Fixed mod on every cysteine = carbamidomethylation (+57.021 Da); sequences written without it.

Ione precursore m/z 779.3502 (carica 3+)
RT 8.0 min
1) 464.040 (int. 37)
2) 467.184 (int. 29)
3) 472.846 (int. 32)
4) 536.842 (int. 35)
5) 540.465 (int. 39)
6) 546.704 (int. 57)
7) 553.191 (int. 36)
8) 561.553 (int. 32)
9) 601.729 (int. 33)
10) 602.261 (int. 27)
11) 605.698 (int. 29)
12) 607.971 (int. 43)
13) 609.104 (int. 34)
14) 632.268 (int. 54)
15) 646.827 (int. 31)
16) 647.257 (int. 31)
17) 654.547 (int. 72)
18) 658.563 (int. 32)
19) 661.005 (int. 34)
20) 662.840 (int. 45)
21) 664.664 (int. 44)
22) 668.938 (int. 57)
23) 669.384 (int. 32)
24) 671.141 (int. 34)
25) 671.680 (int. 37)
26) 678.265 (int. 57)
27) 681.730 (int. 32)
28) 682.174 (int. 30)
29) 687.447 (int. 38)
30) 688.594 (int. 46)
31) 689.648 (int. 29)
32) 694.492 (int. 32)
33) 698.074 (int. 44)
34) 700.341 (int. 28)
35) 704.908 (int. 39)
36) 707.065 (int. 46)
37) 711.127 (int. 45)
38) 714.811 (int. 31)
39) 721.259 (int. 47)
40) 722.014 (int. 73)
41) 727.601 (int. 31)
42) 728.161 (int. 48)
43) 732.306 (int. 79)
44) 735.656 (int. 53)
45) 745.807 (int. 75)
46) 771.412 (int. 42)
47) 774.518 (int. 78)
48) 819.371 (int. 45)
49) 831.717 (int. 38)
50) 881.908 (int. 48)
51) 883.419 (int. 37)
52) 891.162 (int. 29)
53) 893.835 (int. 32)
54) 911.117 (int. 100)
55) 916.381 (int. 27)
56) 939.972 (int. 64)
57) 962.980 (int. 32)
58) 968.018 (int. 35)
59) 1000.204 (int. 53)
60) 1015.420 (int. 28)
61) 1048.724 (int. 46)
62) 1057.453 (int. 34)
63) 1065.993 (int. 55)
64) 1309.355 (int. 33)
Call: TSASIILR[+10.0083]GANDFMCDEMER[+10.0083]
Probability: 25%
Alternatives: HKGWSPESPSAPDGGCPQGGGNR as its M+1 isotope [5%]
Explained peaks under the best match: 881.908 [b16++]; 1065.993 [y18-NH3++]

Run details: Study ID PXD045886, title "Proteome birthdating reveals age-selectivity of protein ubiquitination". Species sampled: Homo sapiens. Experimental condition: treatment: vehicle (DMSO). Proteolysis was carried out with trypsin. The spectra come from Orbitrap Fusion Lumos, and fragmentation was by HCD.